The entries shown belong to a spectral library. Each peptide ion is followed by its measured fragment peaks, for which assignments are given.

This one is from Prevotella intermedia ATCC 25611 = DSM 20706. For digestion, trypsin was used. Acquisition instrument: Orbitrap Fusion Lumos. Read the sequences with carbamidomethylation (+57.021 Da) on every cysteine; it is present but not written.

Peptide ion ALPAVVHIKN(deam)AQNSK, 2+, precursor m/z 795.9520
* add_peak(97.601, 37)
* add_peak(99.336, 35)
* add_peak(102.767, 39)
* add_peak(111.247, 47)
* add_peak(117.394, 52)
* add_peak(121.017, 63)
* add_peak(148.918, 51)
* add_peak(149.529, 54)
* add_peak(149.706, 56)
* add_peak(150.571, 62)
* add_peak(157.133, 141) "a2"
* add_peak(169.097, 90) "internal-PA"
* add_peak(172.095, 66)
* add_peak(175.119, 79)
* add_peak(175.680, 61)
* add_peak(178.247, 250)
* add_peak(180.263, 77)
* add_peak(185.128, 60) "b2"
* add_peak(192.651, 62)
* add_peak(209.040, 63)
* add_peak(268.166, 201) "internal-PAV"
* add_peak(326.819, 72)
* add_peak(348.188, 158) "y3"
* add_peak(353.219, 123) "b4"
* add_peak(367.234, 140) "internal-PAVV"
* add_peak(417.211, 125)
* add_peak(432.233, 230)
* add_peak(452.288, 123) "b5"
* add_peak(504.292, 148) "internal-PAVVH"
* add_peak(547.284, 243) "y5"
* add_peak(561.286, 100)
* add_peak(574.291, 135)
* add_peak(575.303, 82)
* add_peak(614.736, 80)
* add_peak(617.350, 209)
* add_peak(630.356, 331)
* add_peak(662.310, 285) "y6"
* add_peak(676.348, 83)
* add_peak(703.891, 1000) "y13^2"
* add_peak(751.400, 192)
* add_peak(790.410, 172) "y7"
* add_peak(801.503, 89) "b8"
* add_peak(903.485, 107) "y8"
* add_peak(1040.550, 260) "y9"
* add_peak(1044.621, 113) "b10"
* add_peak(1139.618, 129) "y10"
* add_peak(1140.604, 87)
* add_peak(1250.768, 82)
* add_peak(1406.779, 127) "y13"
* add_peak(1525.478, 103)
Match confidence: 99%

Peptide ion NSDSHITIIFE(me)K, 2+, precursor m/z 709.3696
* add_peak(110.071, 320) "immonium H"
* add_peak(116.071, 523)
* add_peak(120.081, 644) "immonium F"
* add_peak(129.102, 474) "y1-H2O"
* add_peak(130.086, 388) "y1-NH3"
* add_peak(136.076, 88)
* add_peak(147.113, 907) "y1"
* add_peak(174.087, 210) "a2"
* add_peak(202.082, 391) "b2"
* add_peak(215.139, 88) "internal-IT"
* add_peak(225.098, 175) "internal-SH"
* add_peak(249.099, 125)
* add_peak(254.150, 197)
* add_peak(258.145, 231)
* add_peak(261.160, 94) "internal-IF"
* add_peak(263.139, 214) "internal-FE(me)-CO"
* add_peak(267.109, 184)
* add_peak(272.161, 686) "y2-H2O"
* add_peak(290.172, 681) "y2"
* add_peak(291.134, 188) "internal-FE(me)"
* add_peak(317.110, 156) "b3"
* add_peak(328.224, 135) "internal-ITI"
* add_peak(404.142, 101) "b4"
* add_peak(437.240, 1000) "y3"
* add_peak(495.195, 115)
* add_peak(507.803, 267) "y8^2"
* add_peak(513.206, 370) "a5"
* add_peak(523.190, 241) "b5-H2O"
* add_peak(524.177, 110) "b5-NH3"
* add_peak(541.201, 772) "b5"
* add_peak(550.324, 454) "y4"
* add_peak(608.833, 191) "y10^2"
* add_peak(626.290, 233) "a6"
* add_peak(637.260, 96) "b6-NH3"
* add_peak(648.336, 96)
* add_peak(652.349, 277) "y11^2"
* add_peak(654.285, 764) "b6"
* add_peak(657.341, 155)
* add_peak(663.409, 228) "y5"
* add_peak(665.399, 103)
* add_peak(691.854, 104)
* add_peak(692.347, 113)
* add_peak(700.365, 212) "precursor-H2O^2"
* add_peak(700.860, 520) "precursor-NH3^2"
* add_peak(737.322, 394) "b7-H2O"
* add_peak(738.316, 176)
* add_peak(755.333, 681) "b7"
* add_peak(764.456, 952) "y6"
* add_peak(833.381, 121)
* add_peak(840.423, 122) "a8"
* add_peak(850.406, 674) "b8-H2O"
* add_peak(867.453, 86)
* add_peak(868.416, 815) "b8"
* add_peak(877.540, 711) "y7"
* add_peak(963.490, 178) "b9-H2O"
* add_peak(964.478, 214) "b9-NH3"
* add_peak(981.500, 1000) "b9"
* add_peak(1014.599, 319) "y8"
* add_peak(1101.628, 208) "y9"
* add_peak(1111.547, 109) "b10-NH3"
* add_peak(1128.568, 417) "b10"
* add_peak(1150.594, 102)
* add_peak(1216.657, 178) "y10"
* add_peak(1271.625, 106) "b11"
Match confidence: 90%